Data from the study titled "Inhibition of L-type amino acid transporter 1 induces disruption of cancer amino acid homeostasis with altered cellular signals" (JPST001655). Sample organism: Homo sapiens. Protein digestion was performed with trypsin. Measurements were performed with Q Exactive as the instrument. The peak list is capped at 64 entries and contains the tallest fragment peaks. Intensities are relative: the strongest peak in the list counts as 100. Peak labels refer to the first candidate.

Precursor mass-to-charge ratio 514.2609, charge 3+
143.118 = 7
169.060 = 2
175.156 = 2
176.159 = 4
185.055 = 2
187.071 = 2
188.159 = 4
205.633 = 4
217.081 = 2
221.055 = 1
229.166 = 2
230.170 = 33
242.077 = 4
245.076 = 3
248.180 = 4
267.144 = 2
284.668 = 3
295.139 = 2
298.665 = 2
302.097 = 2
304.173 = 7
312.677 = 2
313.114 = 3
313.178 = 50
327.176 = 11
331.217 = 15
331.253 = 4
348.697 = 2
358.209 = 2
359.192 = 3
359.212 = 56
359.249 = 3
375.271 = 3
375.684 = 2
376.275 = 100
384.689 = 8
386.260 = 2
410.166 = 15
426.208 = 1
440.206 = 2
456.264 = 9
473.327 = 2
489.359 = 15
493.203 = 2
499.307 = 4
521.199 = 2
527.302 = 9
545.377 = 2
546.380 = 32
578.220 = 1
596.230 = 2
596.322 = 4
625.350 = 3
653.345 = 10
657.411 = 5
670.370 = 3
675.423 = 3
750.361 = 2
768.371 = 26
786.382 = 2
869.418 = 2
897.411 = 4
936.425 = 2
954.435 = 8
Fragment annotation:
m/z 376.275: y1 +K[TMT6plex]
m/z 489.359: y2 +I
m/z 546.380: y3 +G
m/z 675.423: y4 +E
m/z 359.212: b1 +[TMT6plex]-E
m/z 456.264: b2 +P
m/z 527.302: b3 +A
m/z 359.249: y1-17
m/z 657.411: y4-18
m/z 596.322: b4-98
m/z 653.345: b5-98
m/z 768.371: b6-98
m/z 897.411: b7-98
m/z 954.435: b8-98
m/z 331.217: a1
m/z 499.307: a3
m/z 169.060: internal-EG-18
m/z 187.071: internal-EG
m/z 217.081: internal-DE-28
m/z 245.076: internal-DE
m/z 302.097: internal-GDE
m/z 230.170: intact tag
Peptide: [TMT6plex]-EPAS[Phospho]GDEGIK[TMT6plex]
Est. probability: 99%
Modifications: a TMT 6/10/11-plex tag on the N-terminus, phosphorylation on S4 and a TMT 6/10/11-plex tag on K10
Chemical formula: C57[13C]8H108N13[15N]2O25P
Monoisotopic mass: 1539.7587 Da
Precursor mass error: +1.4 ppm
Matched intensity: 65%
Bonds covered: 7 of 9
Organism: Homo sapiens
Neutral mass: 1539.761 Da
Stretches of unproven order: S4-D6